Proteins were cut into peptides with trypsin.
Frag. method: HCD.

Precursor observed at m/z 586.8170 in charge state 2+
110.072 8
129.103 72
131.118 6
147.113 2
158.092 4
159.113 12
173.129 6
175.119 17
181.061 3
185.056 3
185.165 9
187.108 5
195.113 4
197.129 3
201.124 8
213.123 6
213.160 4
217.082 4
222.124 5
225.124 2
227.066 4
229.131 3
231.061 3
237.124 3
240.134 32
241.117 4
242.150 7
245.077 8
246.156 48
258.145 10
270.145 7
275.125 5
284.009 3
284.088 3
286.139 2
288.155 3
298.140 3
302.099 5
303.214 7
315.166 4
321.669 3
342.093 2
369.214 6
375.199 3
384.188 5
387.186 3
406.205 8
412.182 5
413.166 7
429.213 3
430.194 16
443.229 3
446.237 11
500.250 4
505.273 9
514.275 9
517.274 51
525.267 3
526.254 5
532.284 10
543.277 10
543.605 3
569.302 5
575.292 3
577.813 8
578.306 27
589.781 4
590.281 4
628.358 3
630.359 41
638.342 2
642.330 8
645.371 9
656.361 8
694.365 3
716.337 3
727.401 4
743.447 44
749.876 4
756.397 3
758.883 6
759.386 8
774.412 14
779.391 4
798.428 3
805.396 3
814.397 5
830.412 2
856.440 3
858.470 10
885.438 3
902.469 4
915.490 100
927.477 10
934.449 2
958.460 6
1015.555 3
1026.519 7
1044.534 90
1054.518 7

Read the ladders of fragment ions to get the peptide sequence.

The precursor has m/z 586.8170 and charge 2+, which gives a neutral mass of 1171.619 Da.

With water plus a proton (19.018) as the starting point, the y ladder from the C-terminus reads:
y1 175.119: +156.101 = R
y2 246.156: +71.037 = A
y3 375.199: +129.043 = a gap consistent with E
y4 446.237: +71.038 = A
y5 517.274: +71.037 = A
y6 630.359: +113.085 = L/I
y7 743.447: +113.088 = L/I
y8 858.470: +115.023 = D
y9 915.490: +57.020 = G
y10 1044.534: +129.044 = E
From the last y ion to the whole peptide (MH+): 128.09 = K

We read the b series from the N-terminus, starting from a proton (1.007):
b2 258.145: +257.138 = a mass that would fit E + K, or R + T
b3 315.166: +57.021 = G
b4 430.194: +115.028 = D
b5 543.277: +113.083 = L/I
b6 656.361: +113.084 = L/I
b7 727.401: +71.040 = A
b9 927.477: +200.076 = a mass that would fit A + E
Delta (MH+ - H2O - last b): 227.14 = a mass that would fit A + R, or L/I + N, or Q + V

Combined: KEGDLLAA<gap 129.043>AR. These steps give only the mass of each gap. L is written for L/I.

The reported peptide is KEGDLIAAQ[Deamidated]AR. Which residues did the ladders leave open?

129.043 Da is Q[Deamidated], whose residues add up to 129.043.
Its calculated mass is 1171.620 Da, and the precursor gives 1171.619.

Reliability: almost certain, 99%
Annotation:
158.092  y1-NH3
175.119  y1
229.131  y2-NH3
240.134  b2-H2O
241.117  b2-NH3
246.156  y2
258.145  b2
284.088  EGD-H2O internal
286.139  GDL internal
298.140  b3-NH3
302.099  EGD internal
315.166  b3
375.199  y3
412.182  b4-H2O
413.166  b4-NH3
429.213  y4-NH3
430.194  b4
446.237  y4
500.250  y5-NH3
517.274  y5
525.267  b5-H2O
526.254  b5-NH3
543.277  b5
577.813  prec-H2O^2
578.306  prec-NH3^2
630.359  y6
656.361  b6
727.401  b7
743.447  y7
858.470  y8
915.490  y9
927.477  b9
1026.519  y10-H2O
1044.534  y10